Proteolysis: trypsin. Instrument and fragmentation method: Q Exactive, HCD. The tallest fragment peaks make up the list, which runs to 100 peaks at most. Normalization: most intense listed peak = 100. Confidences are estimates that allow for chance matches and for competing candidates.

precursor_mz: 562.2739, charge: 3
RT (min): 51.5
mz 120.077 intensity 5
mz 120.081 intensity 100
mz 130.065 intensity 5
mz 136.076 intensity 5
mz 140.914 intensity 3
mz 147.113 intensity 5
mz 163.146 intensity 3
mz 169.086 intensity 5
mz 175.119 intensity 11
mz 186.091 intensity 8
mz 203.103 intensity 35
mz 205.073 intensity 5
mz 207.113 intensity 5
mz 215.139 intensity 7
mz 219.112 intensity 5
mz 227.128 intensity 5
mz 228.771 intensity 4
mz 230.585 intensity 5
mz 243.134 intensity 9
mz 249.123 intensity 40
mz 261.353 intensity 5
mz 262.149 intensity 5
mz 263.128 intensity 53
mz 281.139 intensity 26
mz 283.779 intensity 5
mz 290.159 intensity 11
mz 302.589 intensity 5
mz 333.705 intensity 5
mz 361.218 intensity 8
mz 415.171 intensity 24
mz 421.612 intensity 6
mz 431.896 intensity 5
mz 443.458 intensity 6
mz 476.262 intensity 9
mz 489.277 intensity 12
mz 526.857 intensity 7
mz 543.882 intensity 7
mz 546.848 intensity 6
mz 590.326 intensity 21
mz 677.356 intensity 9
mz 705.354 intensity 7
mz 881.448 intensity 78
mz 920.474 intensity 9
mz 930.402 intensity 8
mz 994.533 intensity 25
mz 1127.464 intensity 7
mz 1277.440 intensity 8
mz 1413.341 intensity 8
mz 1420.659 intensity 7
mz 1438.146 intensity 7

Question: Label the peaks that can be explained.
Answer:
175.119,y1
262.149,y2
361.218,y3
489.277,y4
590.326,y5
677.356,y6
881.448,y8
994.533,y9
249.123,a2
415.171,internal YNH
120.081,imm F
136.076,imm Y

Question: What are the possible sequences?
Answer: FEYNHLGFSTQVSR
Confidence in the match: 99%

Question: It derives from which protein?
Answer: Polyisoprenoid-binding protein (THSYN_17885, A0A2K8UB36), residues 35 to 48.

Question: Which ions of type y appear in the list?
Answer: y1, y2, y3, y4, y5, y6, y8 and y9.

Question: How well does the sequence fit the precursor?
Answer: Against the calculated m/z of 562.2741, the error is -0.4 ppm.